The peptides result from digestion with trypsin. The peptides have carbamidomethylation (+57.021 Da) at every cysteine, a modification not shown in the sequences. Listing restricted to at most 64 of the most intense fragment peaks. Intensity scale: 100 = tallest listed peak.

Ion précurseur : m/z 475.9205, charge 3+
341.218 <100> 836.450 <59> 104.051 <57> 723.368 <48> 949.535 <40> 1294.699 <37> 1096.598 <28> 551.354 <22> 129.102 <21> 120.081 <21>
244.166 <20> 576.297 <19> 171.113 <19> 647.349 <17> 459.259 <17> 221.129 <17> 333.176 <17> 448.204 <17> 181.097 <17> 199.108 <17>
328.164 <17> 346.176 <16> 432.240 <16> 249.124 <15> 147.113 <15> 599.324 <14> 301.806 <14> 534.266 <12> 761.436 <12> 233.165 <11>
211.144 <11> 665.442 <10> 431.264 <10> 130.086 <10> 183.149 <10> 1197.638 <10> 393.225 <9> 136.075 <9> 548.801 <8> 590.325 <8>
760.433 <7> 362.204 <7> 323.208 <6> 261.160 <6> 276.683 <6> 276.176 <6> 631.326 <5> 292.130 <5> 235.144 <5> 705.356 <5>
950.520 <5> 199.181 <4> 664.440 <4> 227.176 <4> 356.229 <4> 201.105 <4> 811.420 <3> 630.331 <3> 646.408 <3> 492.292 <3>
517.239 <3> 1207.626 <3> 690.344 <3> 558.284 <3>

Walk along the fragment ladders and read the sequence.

The precursor sits at m/z 475.9205 with charge 3+, so the neutral mass is 1424.740 Da.

y ions, from the C-terminus, starting at water plus a proton (19.018):
y1 147.113: +128.095 = K
y? 333.176: +186.063 = a gap that could be W, or A + D, or E + G
y? 448.204: +115.028 = D
y? 576.297: +128.093 = K
y? 723.368: +147.071 = F
y? 836.450: +113.082 = L/I
y? 949.535: +113.085 = L/I
y? 1096.598: +147.063 = F
y? 1197.638: +101.040 = T
y? 1294.699: +97.061 = P
From the last y ion to the intact peptide (MH+): 131.05 = M

The steps fix MPTFLLFKD<gap 186.063>K, where a mass stands for residues that they leave open. Any L could be I.

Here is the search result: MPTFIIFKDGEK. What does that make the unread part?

GE weighs 186.064, for the gap of 186.063.
The whole peptide comes to 1424.737 Da, against 1424.740 measured.

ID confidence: 99%
Annotation: y7 at 836.450, Imm-M at 104.051, y6 at 723.368, y8 at 949.535, y11 at 1294.699, y9 at 1096.598, y1-H2O at 129.102, Imm-F at 120.081, y5 at 576.297, int(PT-CO) at 171.113, int(PTFI) at 459.259, int(TF-CO) at 221.129, y3 at 333.176, y4 at 448.204, int(PT-H2O) at 181.097, int(PT) at 199.108, int(PTF-H2O) at 328.164, int(PTF) at 346.176, y11^3 at 432.240, int(TF) at 249.124, y1 at 147.113, y10^2 at 599.324, int(FI-CO) at 233.165, y1-NH3 at 130.086, y10 at 1197.638, y9^2 at 548.801, y10-H2O^2 at 590.325, int(TFI) at 362.204, int(FI) at 261.160, b11-H2O^2 at 631.326, y6-H2O at 705.356, int(II-CO) at 199.181, int(II) at 227.176, a2 at 201.105, y5-H2O at 558.284